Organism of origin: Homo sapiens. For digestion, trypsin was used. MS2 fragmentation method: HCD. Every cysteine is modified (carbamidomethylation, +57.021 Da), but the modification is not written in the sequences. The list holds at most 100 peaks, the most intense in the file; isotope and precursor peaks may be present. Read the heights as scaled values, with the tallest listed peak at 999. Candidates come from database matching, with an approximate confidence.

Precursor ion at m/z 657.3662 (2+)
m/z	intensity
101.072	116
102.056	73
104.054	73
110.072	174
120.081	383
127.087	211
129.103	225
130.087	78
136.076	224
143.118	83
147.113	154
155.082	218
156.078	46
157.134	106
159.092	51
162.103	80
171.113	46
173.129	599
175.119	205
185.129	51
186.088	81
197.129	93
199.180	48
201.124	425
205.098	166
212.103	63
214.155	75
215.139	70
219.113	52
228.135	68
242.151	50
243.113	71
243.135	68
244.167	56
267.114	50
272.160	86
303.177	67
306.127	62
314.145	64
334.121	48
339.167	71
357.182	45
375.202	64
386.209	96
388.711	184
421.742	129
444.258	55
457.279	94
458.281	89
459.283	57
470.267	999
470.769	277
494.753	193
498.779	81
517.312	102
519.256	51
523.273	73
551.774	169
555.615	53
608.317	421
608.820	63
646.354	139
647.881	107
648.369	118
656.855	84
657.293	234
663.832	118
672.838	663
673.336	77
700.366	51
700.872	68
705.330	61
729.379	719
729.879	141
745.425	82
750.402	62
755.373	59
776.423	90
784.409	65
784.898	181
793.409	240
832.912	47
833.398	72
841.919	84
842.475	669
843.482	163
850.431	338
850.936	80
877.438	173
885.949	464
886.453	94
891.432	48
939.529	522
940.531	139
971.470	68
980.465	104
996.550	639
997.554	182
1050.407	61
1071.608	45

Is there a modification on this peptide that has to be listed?
None.

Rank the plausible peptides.
FGIGPPVETIQR [near certain]

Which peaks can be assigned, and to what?
175.119 is y1 | 303.177 is y2 | 517.312 is y4 | 646.354 is y5 | 745.425 is y6 | 842.475 is y7 | 421.742 is y7++ | 939.529 is y8 | 470.267 is y8++ | 996.550 is y9 | 498.779 is y9++ | 205.098 is b2 | 375.202 is b4 | 228.135 is internal-GIG | 101.072 is imm. Q | 102.056 is imm. E | 120.081 is imm. F | 470.769 is y8++ isotope | 843.482 is y7 isotope | 940.531 is y8 isotope | 997.554 is y9 isotope